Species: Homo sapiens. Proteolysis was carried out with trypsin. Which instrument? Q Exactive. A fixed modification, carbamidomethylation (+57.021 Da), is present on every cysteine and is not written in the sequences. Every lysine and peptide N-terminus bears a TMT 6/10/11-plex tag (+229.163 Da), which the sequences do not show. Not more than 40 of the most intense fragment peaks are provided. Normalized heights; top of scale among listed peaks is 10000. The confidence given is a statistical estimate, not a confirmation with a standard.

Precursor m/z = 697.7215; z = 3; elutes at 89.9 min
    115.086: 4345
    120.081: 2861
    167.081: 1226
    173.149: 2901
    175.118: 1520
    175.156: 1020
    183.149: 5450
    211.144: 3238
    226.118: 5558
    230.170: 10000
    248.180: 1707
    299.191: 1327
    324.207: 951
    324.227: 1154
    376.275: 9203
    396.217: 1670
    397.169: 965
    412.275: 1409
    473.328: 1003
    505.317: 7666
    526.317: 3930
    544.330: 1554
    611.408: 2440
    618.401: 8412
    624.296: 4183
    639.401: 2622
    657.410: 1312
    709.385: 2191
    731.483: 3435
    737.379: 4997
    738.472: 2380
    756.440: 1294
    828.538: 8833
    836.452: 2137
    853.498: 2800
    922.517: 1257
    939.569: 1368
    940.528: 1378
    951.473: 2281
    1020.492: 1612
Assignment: S(ph)LNLVDSPQPLLEK (very high, 99%)
Modified residues: phosphorylation on S1 | Molecular formula: C85[13C]8H158N19[15N]2O30P | Share of listed intensity explained: 77% | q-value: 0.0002 | Protein's organism: Homo sapiens | Observed mass: 2090.143 Da | Residues the ladder does not order: L2-N3, S7-Q9
Fragment ions:
    115.086: 4345 unknown
    120.081: 2861 unknown
    167.081: 1226 unknown
    173.149: 2901 unknown
    175.118: 1520 unknown
    175.156: 1020 unknown
    183.149: 5450 internal-PL-CO
    211.144: 3238 internal-PL
    226.118: 5558 internal-PQ
    230.170: 10000 cleaved tag
    248.180: 1707 unknown
    299.191: 1327 unknown
    324.207: 951 unknown
    324.227: 1154 internal-PLL
    376.275: 9203 y1
    396.217: 1670 unknown
    397.169: 965 b1
    412.275: 1409 b2-H3PO4
    473.328: 1003 unknown
    505.317: 7666 y2
    526.317: 3930 b3-H3PO4
    544.330: 1554 unknown
    611.408: 2440 unknown
    618.401: 8412 y3
    624.296: 4183 b3
    639.401: 2622 b4-H3PO4
    657.410: 1312 unknown
    709.385: 2191 a4
    731.483: 3435 y4
    737.379: 4997 b4
    738.472: 2380 b5-H3PO4
    756.440: 1294 unknown
    828.538: 8833 y5
    836.452: 2137 b5
    853.498: 2800 b6-H3PO4
    922.517: 1257 unknown
    939.569: 1368 y6-NH3
    940.528: 1378 b7-H3PO4
    951.473: 2281 b6
    1020.492: 1612 b7-H2O